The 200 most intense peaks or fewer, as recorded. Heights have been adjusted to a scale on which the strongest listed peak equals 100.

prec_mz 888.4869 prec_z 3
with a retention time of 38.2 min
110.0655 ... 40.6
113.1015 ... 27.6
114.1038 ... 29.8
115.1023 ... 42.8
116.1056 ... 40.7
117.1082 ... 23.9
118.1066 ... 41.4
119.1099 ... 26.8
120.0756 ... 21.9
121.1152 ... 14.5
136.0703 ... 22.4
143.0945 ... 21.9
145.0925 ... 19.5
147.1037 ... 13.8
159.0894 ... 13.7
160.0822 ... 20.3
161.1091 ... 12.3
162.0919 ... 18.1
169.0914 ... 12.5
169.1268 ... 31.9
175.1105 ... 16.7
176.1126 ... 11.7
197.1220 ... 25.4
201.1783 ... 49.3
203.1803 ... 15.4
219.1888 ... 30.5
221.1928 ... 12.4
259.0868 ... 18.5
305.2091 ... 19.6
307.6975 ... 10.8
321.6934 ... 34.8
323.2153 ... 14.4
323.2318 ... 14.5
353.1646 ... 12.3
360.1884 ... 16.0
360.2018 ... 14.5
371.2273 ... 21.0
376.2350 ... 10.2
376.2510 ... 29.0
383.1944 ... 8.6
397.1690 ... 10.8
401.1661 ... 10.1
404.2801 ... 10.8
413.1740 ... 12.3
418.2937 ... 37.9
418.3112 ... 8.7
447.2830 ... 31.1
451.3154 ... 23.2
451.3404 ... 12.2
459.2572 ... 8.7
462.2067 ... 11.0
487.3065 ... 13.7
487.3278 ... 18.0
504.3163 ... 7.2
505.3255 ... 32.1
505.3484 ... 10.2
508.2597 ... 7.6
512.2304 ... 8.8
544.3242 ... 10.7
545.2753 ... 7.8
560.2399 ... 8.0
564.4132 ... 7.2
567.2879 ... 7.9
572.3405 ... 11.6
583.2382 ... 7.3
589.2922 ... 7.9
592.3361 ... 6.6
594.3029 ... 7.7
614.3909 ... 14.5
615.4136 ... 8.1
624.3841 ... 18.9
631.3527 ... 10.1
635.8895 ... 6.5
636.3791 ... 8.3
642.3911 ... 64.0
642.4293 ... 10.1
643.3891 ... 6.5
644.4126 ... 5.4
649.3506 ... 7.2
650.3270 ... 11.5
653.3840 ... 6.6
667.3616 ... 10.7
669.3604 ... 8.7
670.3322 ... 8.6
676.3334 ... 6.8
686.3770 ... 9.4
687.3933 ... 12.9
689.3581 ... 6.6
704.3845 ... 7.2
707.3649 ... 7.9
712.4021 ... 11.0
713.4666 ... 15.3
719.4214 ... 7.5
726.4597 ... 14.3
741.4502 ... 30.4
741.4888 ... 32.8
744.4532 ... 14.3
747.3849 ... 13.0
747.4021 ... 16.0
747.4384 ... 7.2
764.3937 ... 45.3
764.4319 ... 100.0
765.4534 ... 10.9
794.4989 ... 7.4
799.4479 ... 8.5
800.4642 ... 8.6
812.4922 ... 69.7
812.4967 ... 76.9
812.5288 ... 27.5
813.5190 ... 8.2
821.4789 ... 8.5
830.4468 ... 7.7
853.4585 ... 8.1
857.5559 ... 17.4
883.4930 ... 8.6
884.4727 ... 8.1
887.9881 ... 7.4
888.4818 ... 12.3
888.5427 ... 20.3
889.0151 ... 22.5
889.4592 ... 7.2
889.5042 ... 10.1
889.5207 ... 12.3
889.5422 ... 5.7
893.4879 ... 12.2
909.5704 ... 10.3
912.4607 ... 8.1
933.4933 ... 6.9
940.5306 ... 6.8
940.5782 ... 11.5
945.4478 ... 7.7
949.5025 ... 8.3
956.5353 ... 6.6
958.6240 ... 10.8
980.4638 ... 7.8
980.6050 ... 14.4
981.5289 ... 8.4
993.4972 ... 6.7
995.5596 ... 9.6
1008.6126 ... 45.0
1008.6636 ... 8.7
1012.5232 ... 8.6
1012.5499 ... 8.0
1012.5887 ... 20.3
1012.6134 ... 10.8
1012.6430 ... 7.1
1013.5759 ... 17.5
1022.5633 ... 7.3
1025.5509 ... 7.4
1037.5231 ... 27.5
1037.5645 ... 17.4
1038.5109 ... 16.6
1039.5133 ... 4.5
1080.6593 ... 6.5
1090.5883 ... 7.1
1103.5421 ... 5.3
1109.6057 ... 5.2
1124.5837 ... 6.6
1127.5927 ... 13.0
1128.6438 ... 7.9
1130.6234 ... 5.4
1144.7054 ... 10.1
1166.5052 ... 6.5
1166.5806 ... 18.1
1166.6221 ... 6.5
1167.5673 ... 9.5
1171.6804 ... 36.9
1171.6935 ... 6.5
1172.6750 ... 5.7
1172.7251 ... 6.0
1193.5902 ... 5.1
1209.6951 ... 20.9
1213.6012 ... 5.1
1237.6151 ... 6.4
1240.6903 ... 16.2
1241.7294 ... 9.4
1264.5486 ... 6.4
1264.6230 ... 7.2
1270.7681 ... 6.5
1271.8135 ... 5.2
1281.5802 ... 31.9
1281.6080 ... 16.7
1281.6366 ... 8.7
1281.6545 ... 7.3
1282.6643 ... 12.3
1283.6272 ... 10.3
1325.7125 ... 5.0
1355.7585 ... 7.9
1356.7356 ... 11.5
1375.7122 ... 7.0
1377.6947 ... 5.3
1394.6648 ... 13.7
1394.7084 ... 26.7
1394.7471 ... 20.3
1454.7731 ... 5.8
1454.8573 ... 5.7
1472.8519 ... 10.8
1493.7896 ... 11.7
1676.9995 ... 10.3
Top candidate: (itraq8)-LSHVAPVYVINEGSEPPFFTR
ID confidence: 0.90
Mods: an iTRAQ 8-plex tag on the N-terminus | Explained intensity: 28% | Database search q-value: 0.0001 | Taxon: Arachis hypogaea | Observed mass: 2662.439 Da
Assigned peaks: 113.1015 tag reporter, 114.1038 tag reporter, 115.1023 tag reporter, 116.1056 tag reporter, 117.1082 tag reporter, 118.1066 tag reporter, 119.1099 tag reporter, 121.1152 tag reporter, 321.6934 b3++, 360.1884 internal-PVY, 371.2273 b4++, 418.2937 b1+, 459.2572 internal-PVYV, 487.3278 b2-H2O+, 505.3255 b2+, 572.3405 internal-PVYVI, 614.3909 a3+, 624.3841 b3-H2O+, 642.3911 b3+, 643.3891 b3+ isotope, 649.3506 y5-H2O+, 650.3270 y5-NH3+, 667.3616 y5+, 741.4502 b4+, 747.3849 y6-NH3+, 764.3937 y6+, 812.4922 b5+, 980.4638 y8+, 1008.6126 b7+, 1037.5231 y9+, 1171.6804 b8+, 1172.6750 b8+ isotope, 1270.7681 b9+

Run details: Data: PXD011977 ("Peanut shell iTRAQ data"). Source organism: Arachis hypogaea. Sample conditions: run type: fraction series; material: shell; extract: high-pH reversed-phase peptide fraction; itraq channels: mixed treatment conditions. Enzymatic digestion was performed using trypsin. The mass spectrometer was TripleTOF 5600.